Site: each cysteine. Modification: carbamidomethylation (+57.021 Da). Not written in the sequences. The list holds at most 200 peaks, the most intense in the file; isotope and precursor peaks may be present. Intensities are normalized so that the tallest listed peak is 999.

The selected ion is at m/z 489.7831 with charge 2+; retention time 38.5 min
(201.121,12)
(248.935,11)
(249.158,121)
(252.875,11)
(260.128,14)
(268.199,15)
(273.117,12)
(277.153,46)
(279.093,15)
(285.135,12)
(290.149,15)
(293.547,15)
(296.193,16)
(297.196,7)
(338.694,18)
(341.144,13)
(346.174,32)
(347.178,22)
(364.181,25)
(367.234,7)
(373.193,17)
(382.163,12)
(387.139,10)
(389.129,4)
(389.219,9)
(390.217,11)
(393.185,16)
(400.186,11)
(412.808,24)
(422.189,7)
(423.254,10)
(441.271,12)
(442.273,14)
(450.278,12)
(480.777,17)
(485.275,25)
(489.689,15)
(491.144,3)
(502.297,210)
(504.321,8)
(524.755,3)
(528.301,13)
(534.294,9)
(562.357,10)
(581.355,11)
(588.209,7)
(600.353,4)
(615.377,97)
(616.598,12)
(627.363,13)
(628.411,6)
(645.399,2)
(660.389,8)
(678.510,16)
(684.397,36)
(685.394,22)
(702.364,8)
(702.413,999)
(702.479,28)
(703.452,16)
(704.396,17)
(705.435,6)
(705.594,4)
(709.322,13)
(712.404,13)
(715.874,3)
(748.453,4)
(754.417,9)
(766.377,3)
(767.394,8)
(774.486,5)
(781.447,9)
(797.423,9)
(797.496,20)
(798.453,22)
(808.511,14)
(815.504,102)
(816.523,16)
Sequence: YLSLLVDR - 99%
Formula: C45H75N11O13; Theoretical neutral mass: 977.5546 Da; Error: -3.0 ppm; Matched intensity: 72%; Bonds covered: 6 of 7; From protein: Succinate--CoA ligase [ADP-forming] subunit beta (sucC, B8GYZ1); Residues: 119-126; Species: Caulobacter vibrioides; Observed mass: 977.552 Da; Residues whose order the peaks leave open: D7-R8
Peak labels:
ion	m/z
LS internal	201.121
a2	249.158
y2-17	273.117
b2	277.153
y2	290.149
b3-18	346.174
b3	364.181
y3	389.219
LLVD internal	441.271
precursor-18(2+)	480.777
y4-17	485.275
y4	502.297
y5	615.377
y6-18	684.397
y6	702.413
y7-18	797.496
y7	815.504

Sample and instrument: Sample species: Caulobacter vibrioides NA1000. Recorded for this sample: strain: NA1000; medium: PYE. Digestion: trypsin. Which instrument? timsTOF Pro.